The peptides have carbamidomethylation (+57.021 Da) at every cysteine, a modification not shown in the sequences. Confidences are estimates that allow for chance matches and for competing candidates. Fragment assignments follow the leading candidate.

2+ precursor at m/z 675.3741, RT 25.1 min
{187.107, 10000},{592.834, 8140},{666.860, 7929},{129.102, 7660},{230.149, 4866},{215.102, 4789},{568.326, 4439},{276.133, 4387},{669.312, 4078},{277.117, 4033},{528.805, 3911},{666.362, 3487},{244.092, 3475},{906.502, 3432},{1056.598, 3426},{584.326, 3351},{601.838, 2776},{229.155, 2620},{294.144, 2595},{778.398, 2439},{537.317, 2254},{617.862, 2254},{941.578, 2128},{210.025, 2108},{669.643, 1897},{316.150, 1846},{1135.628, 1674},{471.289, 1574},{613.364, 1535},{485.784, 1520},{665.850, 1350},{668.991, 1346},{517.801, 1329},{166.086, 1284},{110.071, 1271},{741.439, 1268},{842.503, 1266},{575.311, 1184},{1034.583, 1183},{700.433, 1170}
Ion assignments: 166.086 is y1 +F, 294.144 is y2 +Q, 778.398 is y6, 906.502 is y7 +K, 1034.583 is y8 +K, 517.801 is y8²⁺, 1135.628 is y9 +T, 568.326 is y9²⁺, 617.862 is y10²⁺ +V, 215.102 is b2 +DV, 316.150 is b3 +T, 700.433 is b6 +KKK, 941.578 is b8 +QI, 471.289 is b8²⁺, 1056.598 is b9 +D, 528.805 is b9²⁺, 592.834 is b10²⁺ +Q, 276.133 is y2-H2O, 277.117 is y2-NH3, 584.326 is b10-NH3²⁺, 187.107 is a2, 666.362 is prec-H2O²⁺, 666.860 is prec-NH3²⁺, 230.149 is internal TK, 244.092 is internal DQ
Proposed sequence: DVTKKKQIDQF [near certain]
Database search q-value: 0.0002; Order taken from the database: Q7-I8

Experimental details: Species sampled: Homo sapiens. Experimental condition: material: prefrontal cortex, sarkosyl-insoluble filament extract; clinical group: FTLD-TDP type C; extract: sarkosyl-insoluble, chymotrypsin digest; fraction: 2. The proteins were cleaved with chymotrypsin. Fragmentation: HCD; instrument: Q Exactive Plus.